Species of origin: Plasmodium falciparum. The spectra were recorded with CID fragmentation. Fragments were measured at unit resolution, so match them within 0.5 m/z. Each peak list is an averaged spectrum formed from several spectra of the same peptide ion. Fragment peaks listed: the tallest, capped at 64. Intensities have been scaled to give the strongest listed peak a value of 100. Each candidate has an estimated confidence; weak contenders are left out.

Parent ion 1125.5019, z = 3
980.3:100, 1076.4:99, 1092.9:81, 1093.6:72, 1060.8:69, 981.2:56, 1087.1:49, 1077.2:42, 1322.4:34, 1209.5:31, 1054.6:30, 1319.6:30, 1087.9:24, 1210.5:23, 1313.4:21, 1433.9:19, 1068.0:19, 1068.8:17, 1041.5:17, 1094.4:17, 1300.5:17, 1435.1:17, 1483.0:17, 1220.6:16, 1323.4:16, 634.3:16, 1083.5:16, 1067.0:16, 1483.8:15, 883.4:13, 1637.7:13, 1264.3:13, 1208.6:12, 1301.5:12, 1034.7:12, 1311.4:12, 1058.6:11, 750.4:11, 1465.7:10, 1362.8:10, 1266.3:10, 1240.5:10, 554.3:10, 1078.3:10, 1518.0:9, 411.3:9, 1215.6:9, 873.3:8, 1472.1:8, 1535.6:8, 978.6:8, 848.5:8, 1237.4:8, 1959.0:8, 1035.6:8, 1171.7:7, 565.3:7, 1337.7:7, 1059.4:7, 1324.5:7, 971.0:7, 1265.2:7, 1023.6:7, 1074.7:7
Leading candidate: SRS[Phospho]PGSPVGEGTGS[Phospho]PPKWQIGEQEFEALMR
Confidence: low, 45%
Other candidates: SRSPGS[Phospho]PVGEGTGS[Phospho]PPKWQIGEQEFEALMR, very low, 25%; S[Phospho]RSPGSPVGEGTGS[Phospho]PPKWQIGEQEFEALMR, very low, 15%; SRS[Phospho]PGSPVGEGT[Phospho]GSPPKWQIGEQEFEALMR, very low, 5%
Positional isomers that this scan does not fully resolve.
Fragment matches (first sequence): 1023.6 = y8, 1209.5 = y10, 1322.4 = y11, 1959.0 = y16, 980.3 = y16++, 1264.3 = y22++, 1483.0 = y27++, 411.3 = b3, 565.3 = b5, 848.5 = b8, 1240.5 = b23++, 1535.6 = b28++, 971.0 = y16-H2O++, 1054.6 = y17-H2O++, 554.3 = b6-H3PO4, 634.3 = b6-H2O, 750.4 = b8-H3PO4, 1034.7 = b20-H3PO4++ or b10, 1313.4 = y24-H3PO4++ or y23++, 1092.9 = p-H3PO4+++, 1210.5 = y10 isotope, 1323.4 = y11 isotope